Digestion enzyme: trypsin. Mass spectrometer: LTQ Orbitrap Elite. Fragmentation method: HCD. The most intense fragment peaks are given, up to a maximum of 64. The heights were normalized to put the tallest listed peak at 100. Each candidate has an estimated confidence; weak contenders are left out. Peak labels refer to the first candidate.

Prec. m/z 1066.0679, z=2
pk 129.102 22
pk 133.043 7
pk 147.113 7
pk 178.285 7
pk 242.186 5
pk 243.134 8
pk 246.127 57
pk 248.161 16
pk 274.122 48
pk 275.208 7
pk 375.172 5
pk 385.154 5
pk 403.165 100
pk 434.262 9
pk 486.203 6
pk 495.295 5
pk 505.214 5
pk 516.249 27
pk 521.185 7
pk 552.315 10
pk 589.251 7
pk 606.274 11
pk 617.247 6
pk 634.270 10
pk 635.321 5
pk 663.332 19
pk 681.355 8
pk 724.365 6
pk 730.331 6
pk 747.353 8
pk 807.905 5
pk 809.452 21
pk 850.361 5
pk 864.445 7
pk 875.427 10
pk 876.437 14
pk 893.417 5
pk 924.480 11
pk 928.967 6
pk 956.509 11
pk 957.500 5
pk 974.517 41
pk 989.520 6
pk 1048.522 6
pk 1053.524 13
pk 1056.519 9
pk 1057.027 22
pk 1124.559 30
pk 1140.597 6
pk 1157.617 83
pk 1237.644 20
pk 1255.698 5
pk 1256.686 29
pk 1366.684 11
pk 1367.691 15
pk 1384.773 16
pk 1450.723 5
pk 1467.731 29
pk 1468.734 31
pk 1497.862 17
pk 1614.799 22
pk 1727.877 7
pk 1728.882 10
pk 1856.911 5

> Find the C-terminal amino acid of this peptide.
It is lysine (K).

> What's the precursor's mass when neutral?
2130.121 Da, where the mass equals 2 times (m/z − 1.00728).

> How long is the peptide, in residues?
The peptide is 20 residues long.

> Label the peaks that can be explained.
1157.617	y(11)
974.517	b(9)
1256.686	y(12)
129.102	y(1)-H2O
663.332	y(6)
1497.862	y(14)
248.161	y(2)
1384.773	y(13)
876.437	y(8)
956.509	b(9)-H2O
606.274	a(6)
634.270	b(6)
434.262	y(4)
747.353	b(7)
521.185	b(5)
147.113	y(1)
1140.597	y(11)-NH3
730.331	b(7)-NH3
989.520	y(9)
617.247	b(6)-NH3
495.295	int PAINV
957.500	b(9)-NH3
1255.698	b(12)

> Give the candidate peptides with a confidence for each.
MMSNGILKVPAINVNDSVTK, probability 99%
Probably mixed in: C(+57.02)LELFTELAEDKENYKK [z=2] - b(2) 274.122, y(2) 275.208, b(3) 403.165, b(4) 516.249, y(4) 552.315, y(5) 681.355, y(6) 809.452, y(7) 924.480, y(8) 1053.524, y(9) 1124.559, y(10) 1237.644, y(11) 1366.684, y(12) 1467.731, y(13) 1614.799, y(14) 1727.877